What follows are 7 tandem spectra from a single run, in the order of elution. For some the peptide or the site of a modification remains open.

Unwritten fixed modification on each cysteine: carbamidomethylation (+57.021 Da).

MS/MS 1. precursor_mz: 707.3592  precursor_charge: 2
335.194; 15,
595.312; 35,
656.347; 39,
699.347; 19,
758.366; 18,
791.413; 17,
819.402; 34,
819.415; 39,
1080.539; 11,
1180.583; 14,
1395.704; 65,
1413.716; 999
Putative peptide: RNASGAVYPYTSK, high
Modifications: none; Stretches of unproven order: R1-V7, P9-Y10, S12-K13
Peaks accounted for:
335.194 → y3
595.312 → y5
656.347 → b7
819.415 → b8
1180.583 → b11
1413.716 → parent

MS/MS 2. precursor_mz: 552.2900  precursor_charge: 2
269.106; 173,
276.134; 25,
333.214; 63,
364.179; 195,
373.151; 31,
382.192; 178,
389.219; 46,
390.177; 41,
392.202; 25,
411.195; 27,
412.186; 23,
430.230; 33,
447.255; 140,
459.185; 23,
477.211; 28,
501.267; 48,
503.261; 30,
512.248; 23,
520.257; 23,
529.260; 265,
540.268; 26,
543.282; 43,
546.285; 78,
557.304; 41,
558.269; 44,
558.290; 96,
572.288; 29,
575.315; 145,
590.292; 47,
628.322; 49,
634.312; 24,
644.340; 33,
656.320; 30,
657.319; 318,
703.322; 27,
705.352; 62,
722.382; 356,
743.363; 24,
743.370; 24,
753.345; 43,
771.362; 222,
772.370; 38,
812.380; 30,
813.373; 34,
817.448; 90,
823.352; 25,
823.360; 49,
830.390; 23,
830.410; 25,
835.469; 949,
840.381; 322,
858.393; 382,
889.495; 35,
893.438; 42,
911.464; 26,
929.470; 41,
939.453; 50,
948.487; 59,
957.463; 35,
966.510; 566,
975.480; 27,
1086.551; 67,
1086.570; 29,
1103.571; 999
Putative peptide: HMLFQNSVK, very high
Modifications: none; Stretches of unproven order: none
Peaks accounted for:
269.106 → b2
276.134 → internal-FQ
333.214 → y3
364.179 → b3-H2O
382.192 → b3
389.219 → internal-LFQ
390.177 → internal-FQN
392.202 → internal-MLF
430.230 → y4-NH3
447.255 → y4
477.211 → internal-FQNS
501.267 → a4
503.261 → internal-LFQN
520.257 → internal-MLFQ
529.260 → b4
543.282 → parent-H2O++
557.304 → y5-H2O
558.290 → y5-NH3
575.315 → y5
657.319 → b5
705.352 → y6-NH3
722.382 → y6
743.370 → a6
753.345 → b6-H2O
771.362 → b6
772.370 → b6 13C
835.469 → y7
840.381 → b7-H2O
858.393 → b7
929.470 → a8
939.453 → b8-H2O
957.463 → b8
966.510 → y8
1103.571 → parent

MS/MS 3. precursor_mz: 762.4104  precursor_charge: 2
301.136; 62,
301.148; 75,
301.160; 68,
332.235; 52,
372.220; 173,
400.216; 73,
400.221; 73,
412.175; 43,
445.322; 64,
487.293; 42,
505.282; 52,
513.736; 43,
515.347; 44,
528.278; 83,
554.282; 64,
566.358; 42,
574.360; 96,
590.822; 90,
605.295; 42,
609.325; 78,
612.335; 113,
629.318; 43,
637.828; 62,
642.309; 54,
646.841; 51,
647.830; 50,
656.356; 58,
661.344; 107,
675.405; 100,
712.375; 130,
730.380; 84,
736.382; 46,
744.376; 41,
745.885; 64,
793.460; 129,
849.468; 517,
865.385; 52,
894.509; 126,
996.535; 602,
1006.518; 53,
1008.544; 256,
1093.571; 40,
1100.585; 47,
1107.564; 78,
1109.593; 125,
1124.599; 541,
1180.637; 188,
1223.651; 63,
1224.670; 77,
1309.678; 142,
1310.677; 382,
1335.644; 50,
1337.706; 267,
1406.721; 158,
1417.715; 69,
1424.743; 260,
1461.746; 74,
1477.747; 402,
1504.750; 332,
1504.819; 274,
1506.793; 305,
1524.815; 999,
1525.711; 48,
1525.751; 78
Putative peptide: VSNVQFSSTELGKK, very high
Modifications: none; Stretches of unproven order: G12-K14
Peaks accounted for:
301.148 → b3
332.235 → y3
400.221 → b4
445.322 → y4
528.278 → b5
554.282 → y10-NH3++
574.360 → y5
612.335 → y11++
675.405 → y6
744.376 → b7-H2O
849.468 → y8
996.535 → y9
1107.564 → y10-NH3
1124.599 → y10
1223.651 → y11
1337.706 → y12
1406.721 → y13-H2O
1424.743 → y13

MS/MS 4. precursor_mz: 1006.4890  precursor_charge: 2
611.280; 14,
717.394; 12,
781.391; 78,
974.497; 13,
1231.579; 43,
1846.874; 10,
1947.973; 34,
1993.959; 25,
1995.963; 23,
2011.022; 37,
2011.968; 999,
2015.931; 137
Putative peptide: M(ox)KTYAGIPEENATLENSK, low
Peaks accounted for:
611.280 → b5
717.394 → b7-CH4SO
781.391 → b7
1231.579 → y11
2011.968 → parent

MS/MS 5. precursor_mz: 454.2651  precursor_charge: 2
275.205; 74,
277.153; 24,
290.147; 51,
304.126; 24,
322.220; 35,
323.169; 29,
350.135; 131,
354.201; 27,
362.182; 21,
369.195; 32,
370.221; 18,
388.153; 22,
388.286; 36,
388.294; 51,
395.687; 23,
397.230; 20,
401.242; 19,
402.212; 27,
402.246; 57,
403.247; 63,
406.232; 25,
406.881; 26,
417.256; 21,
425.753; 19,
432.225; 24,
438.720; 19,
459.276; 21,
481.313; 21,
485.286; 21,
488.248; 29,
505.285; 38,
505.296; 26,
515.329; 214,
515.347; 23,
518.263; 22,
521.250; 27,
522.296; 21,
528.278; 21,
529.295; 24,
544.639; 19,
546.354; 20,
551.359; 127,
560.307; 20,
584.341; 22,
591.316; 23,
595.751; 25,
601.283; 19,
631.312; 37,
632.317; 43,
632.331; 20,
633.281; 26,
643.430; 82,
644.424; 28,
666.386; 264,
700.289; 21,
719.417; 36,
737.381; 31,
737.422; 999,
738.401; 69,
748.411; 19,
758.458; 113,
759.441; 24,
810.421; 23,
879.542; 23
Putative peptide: GIADYLKK, very high
Modifications: none; Stretches of unproven order: none
Peaks accounted for:
275.205 → y2
350.135 → internal-ADY
388.294 → y3
425.753 → y7++
551.359 → y4
666.386 → y5
719.417 → y6-H2O
737.422 → y6
Apparently also in the isolation window: FDKLGLGR (2+), giving y4 402.246, y5 515.329, y6 643.430, y7 758.458

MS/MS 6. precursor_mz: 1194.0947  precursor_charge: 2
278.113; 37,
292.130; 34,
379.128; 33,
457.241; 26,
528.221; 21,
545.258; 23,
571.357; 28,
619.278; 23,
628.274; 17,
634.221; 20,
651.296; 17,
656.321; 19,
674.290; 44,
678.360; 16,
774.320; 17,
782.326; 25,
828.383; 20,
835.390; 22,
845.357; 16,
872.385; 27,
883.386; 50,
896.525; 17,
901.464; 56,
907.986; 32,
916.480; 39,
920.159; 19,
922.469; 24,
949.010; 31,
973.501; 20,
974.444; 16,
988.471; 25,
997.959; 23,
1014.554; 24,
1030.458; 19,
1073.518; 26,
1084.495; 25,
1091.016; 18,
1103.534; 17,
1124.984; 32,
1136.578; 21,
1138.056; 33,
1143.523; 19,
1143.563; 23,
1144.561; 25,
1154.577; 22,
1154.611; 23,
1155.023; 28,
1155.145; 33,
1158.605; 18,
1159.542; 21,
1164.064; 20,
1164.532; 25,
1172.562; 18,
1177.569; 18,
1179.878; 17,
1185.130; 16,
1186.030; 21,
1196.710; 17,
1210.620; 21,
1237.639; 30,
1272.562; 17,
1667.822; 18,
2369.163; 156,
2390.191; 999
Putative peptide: LNTDTEKVITEIFTYDSQNR, high
Modifications: none; Stretches of unproven order: L1-T5, K7-V8, T14-Y15, D16-R20
Peaks accounted for:
528.221 → b5-NH3
545.258 → b5
619.278 → y5
628.274 → y10-NH3++
674.290 → b6
883.386 → y7
901.464 → b8
1014.554 → b9
1030.458 → y8
1143.523 → y9
1272.562 → y10

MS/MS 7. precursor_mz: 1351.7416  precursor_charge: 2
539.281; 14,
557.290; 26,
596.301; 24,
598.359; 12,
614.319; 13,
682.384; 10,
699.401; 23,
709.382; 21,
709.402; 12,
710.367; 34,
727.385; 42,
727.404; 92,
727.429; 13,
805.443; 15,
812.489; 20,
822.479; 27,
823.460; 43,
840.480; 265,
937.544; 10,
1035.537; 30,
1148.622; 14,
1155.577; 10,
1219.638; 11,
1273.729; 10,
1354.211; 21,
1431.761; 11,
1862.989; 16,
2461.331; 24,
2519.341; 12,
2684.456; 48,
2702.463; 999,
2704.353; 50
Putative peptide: EINLSGIIPGNYIVAIETTTQTINK, high
Modifications: none; Stretches of unproven order: E1-S5, G10-V14, E17-T18, T19-K25
Peaks accounted for:
539.281 → b5-H2O
557.290 → b5
596.301 → b6-H2O
614.319 → b6
699.401 → a7
709.382 → b7-H2O
710.367 → b7-NH3
727.404 → b7
805.443 → y7
812.489 → a8
822.479 → b8-H2O
823.460 → b8-NH3
840.480 → b8
937.544 → b9
1035.537 → y9
1148.622 → y10
1219.638 → y11
1862.989 → y17
2702.463 → parent

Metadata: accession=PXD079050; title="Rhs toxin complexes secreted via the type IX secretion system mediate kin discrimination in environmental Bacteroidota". Sampled organism(s): Chryseobacterium nematophagum. Overnight culture supernatants were filtered and proteins precipitated with TCA, then digested with trypsin by FASP. Peptides were run by nanoLC on a C18 Aurora column coupled to a timsTOF HT in DDA-PASEF mode. The sample: material: culture supernatant (secreted proteins); genotype: wild type; time: overnight culture; extract: TCA precipitation. Proteins were cut into peptides with trypsin. Mass spectrometer: timsTOF HT.